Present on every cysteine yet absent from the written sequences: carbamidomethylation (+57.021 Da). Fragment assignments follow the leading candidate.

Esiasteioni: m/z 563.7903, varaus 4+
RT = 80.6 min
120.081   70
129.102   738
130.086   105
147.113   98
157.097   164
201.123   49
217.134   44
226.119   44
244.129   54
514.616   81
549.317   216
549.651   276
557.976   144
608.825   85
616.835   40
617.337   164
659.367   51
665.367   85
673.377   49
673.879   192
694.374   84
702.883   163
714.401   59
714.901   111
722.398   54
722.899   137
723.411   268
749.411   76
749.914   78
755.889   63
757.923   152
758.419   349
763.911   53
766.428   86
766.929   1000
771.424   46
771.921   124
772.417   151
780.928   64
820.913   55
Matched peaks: 147.113 y1, 755.889 y12++, 129.102 y1-H2O, 130.086 y1-NH3, 820.913 b15-NH3++
Putative peptide: GRLSQAEIDRMLSEAERYK (60%)
Measured neutral mass: 2251.132 Da

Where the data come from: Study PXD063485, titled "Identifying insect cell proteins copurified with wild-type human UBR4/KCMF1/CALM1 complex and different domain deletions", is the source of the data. The sample analysed here came from Trichoplusia ni. Sample details: strain: High Five cells; material: purified recombinant human UBR4/KCMF1/CALM1 complex with copurified insect proteins; extract: HisTrap affinity and size-exclusion purification. Digestion protease: trypsin. Acquired on Orbitrap Exploris 480 with HCD.